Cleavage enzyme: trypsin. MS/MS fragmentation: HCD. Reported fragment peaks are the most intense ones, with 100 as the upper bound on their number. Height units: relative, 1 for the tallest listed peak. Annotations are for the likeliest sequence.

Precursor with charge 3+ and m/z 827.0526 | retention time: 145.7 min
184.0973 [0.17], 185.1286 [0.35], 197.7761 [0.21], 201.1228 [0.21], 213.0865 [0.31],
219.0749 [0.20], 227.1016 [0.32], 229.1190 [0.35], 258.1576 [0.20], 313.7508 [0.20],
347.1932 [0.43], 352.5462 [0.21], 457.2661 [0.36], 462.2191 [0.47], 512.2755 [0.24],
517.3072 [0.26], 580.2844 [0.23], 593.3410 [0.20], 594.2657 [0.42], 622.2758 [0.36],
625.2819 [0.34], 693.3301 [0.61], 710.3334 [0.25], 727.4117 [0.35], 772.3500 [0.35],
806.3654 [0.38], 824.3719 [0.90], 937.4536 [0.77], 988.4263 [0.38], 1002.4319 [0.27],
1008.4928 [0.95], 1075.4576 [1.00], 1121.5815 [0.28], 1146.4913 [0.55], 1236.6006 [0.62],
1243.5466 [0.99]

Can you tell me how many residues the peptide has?
24 residues long.

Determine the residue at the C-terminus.
Lysine, symbol K.

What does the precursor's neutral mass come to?
The value is 2478.136 Da, the product of (m/z − 1.00728) and 3.

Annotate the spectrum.
- y3 +AEK, 347.1932
- y4 +D, 462.2191
- y5 +Y, 625.2819
- y6 +F, 772.3500
- y8 +SE, 988.4263
- y9 +S, 1075.4576
- y10 +A, 1146.4913
- y11 +P, 1243.5466
- y11^2, 622.2758
- b7, 594.2657
- b8 +V, 693.3301
- b9 +M, 824.3719
- b10 +I, 937.4536
- b11 +A, 1008.4928
- b12 +L, 1121.5815
- b13 +D, 1236.6006
- b9-H2O, 806.3654
- int IA, 185.1286
- int LD-CO, 201.1228
- int DP, 213.0865
- int LD, 229.1190

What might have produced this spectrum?
1) GGLGDGHVMIALDPASSEFYDAEK, confident

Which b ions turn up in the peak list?
b7, b8, b9, b10, b11, b12 and b13.

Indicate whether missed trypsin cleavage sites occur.
Missed sites: 0.

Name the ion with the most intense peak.
m/z 1075.4576 is labelled y9, which refers to the last 9 residues (SSEFYDAEK), charge 1+.

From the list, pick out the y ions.
y3, y4, y5, y6, y8, y9, y10 and y11.